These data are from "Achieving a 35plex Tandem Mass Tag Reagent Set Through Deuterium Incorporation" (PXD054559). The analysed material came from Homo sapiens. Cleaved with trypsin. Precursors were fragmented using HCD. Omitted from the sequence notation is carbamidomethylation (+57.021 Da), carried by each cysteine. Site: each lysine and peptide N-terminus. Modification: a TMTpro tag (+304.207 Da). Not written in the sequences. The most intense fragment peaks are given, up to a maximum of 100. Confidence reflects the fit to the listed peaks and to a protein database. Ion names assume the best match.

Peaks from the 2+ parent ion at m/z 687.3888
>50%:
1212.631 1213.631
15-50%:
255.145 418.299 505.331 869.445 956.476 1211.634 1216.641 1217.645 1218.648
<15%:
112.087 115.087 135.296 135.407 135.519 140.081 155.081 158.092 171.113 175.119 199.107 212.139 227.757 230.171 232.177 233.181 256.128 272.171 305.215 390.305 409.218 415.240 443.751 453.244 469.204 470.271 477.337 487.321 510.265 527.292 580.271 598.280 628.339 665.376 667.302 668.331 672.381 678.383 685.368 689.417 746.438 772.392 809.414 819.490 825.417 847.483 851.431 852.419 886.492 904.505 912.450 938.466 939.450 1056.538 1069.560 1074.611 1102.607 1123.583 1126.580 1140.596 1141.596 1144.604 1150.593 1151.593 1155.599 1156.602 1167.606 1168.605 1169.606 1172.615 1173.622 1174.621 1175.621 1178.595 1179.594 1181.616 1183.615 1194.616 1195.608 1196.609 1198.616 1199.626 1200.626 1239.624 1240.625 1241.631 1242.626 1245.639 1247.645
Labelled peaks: 175.119 y1, 272.171 y2, 470.271 y4, 527.292 y5, 628.339 y6, 685.368 y7, 772.392 y8, 869.445 y9, 956.476 y10, 418.299 b1, 505.331 b2, 689.417 b4, 746.438 b5, 847.483 b6, 904.505 b7, 1102.607 b9, 158.092 y1-NH3, 255.145 y2-NH3, 453.244 y4-NH3, 510.265 y5-NH3, 668.331 y7-NH3, 851.431 y9-H2O, 852.419 y9-NH3, 938.466 y10-H2O, 939.450 y10-NH3, 487.321 b2-H2O, 886.492 b7-H2O, 390.305 a1, 477.337 a2, 819.490 a6, 1074.611 a9, 678.383 precursor-H2O++, 256.128 internal-TGP, 112.087 imm(R-NH3), 305.215 tag ion
Putative peptide: LSPSGTGPTPR - 0.99
Modified residues: only the fixed ones | Theoretical neutral mass: 1372.7635 Da | Share of listed intensity explained: 30% | Cleavages seen: 9 of 10 | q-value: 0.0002 | From protein: Kelch domain-containing protein 4 (KLHDC4, Q8TBB5) | Species: Homo sapiens | Neutral mass: 1372.763 Da | Order not shown by the fragments: P8-T9